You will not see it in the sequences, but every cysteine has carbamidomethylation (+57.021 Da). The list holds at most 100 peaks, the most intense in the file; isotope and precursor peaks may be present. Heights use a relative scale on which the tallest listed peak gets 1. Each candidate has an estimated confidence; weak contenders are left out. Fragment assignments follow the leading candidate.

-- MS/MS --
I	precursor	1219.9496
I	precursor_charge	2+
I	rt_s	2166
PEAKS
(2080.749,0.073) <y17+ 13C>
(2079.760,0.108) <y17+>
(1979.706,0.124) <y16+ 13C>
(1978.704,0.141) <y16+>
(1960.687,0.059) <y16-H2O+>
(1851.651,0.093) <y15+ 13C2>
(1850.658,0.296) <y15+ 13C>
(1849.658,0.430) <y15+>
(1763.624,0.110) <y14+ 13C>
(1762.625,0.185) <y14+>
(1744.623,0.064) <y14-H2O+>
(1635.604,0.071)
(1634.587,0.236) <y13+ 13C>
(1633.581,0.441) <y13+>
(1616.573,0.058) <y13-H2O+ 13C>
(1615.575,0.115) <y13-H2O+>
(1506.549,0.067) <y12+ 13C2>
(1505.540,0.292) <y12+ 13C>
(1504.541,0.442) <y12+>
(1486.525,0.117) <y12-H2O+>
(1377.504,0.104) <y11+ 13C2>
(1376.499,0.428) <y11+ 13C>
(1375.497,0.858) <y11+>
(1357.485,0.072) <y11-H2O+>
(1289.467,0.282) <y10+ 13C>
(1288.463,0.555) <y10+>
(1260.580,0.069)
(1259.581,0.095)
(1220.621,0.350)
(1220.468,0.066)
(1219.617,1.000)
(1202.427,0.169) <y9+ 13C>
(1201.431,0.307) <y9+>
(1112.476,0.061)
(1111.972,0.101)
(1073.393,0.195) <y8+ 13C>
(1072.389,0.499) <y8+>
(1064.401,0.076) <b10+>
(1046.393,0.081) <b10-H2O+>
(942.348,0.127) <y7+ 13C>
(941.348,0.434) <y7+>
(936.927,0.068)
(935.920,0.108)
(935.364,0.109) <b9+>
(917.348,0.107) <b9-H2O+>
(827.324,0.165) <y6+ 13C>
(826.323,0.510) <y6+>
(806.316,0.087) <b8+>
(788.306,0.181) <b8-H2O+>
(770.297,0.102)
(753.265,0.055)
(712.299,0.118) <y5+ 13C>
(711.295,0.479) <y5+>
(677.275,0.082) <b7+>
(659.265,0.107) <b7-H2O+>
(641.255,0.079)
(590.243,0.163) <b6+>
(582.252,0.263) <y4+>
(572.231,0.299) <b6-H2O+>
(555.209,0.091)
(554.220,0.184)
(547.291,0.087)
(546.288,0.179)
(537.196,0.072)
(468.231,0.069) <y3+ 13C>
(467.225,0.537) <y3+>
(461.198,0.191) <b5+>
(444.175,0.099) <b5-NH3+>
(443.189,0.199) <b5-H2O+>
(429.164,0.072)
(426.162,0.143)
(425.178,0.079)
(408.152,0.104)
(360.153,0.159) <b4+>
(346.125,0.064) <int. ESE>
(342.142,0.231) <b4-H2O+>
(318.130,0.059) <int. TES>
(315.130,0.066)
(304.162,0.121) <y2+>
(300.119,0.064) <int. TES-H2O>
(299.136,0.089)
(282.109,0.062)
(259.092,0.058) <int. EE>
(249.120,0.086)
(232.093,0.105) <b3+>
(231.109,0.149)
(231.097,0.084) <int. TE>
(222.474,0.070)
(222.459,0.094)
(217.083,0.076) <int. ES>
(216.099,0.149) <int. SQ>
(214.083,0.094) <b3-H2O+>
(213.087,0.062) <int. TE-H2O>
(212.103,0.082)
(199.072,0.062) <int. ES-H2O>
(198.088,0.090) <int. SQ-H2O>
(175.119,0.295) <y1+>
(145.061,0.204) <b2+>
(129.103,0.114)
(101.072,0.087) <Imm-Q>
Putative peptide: SGSQTESEEESSEMDDEDYER
Estimated confidence: high
Modifications: none | Formula: C93H139N25O50S | Error: +0.9 ppm | Bond coverage: 19 of 20 | Protein: Breast cancer metastasis-suppressor 1 (BRMS1, Q9HCU9) | Location: 35-55 | Species: Homo sapiens | Precursor neutral mass: 2437.885 Da | Residues the ladder does not order: S1-G2

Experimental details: The specimen is from Homo sapiens. Cleavage enzyme: trypsin. For these spectra the fragmentation method was HCD.